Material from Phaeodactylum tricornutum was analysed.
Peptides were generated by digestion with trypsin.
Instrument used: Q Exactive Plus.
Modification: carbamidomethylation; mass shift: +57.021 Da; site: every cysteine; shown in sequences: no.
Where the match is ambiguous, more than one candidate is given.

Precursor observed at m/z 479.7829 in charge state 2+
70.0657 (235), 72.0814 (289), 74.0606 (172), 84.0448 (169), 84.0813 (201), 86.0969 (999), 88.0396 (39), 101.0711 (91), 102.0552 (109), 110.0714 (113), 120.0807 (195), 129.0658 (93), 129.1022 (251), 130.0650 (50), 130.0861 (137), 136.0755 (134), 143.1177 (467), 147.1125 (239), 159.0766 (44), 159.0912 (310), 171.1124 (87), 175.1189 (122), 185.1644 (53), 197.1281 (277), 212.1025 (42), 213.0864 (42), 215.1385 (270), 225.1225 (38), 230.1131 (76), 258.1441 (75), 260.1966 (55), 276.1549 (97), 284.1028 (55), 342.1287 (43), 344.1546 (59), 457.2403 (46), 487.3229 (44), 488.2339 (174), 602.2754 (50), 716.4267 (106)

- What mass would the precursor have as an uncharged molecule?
  957.551 Da = 2 × (m/z − 1.00728).

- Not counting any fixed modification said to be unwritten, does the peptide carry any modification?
  No modification to report.

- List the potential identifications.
  EITQNLLK
Confidence in the match: 0.99

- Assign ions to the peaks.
  - y1, 147.1125
- y2, 260.1966
- y4, 487.3229
- y6, 716.4267
- y1-H2O, 129.1022
- y1-NH3, 130.0861
- b2-H2O, 225.1225
- a1, 102.0552
- a2, 215.1385
- internal TQN, 344.1546
- internal ITQN, 457.2403
- imm T, 74.0606
- imm E-H2O, 84.0448
- imm K-NH3, 84.0813
- imm L/I, 86.0969
- imm Q, 101.0711

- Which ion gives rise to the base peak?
  Assignment for m/z 86.0969: imm L/I, i.e. the immonium ion of leucine or isoleucine.

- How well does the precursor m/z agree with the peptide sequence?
  Compared with the calculated m/z (479.7820), the error amounts to +1.8 ppm.

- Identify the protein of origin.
  ABC1 atypical kinase-like domain-containing protein (PHATRDRAFT_12121, B7FY63), residues 54 to 61.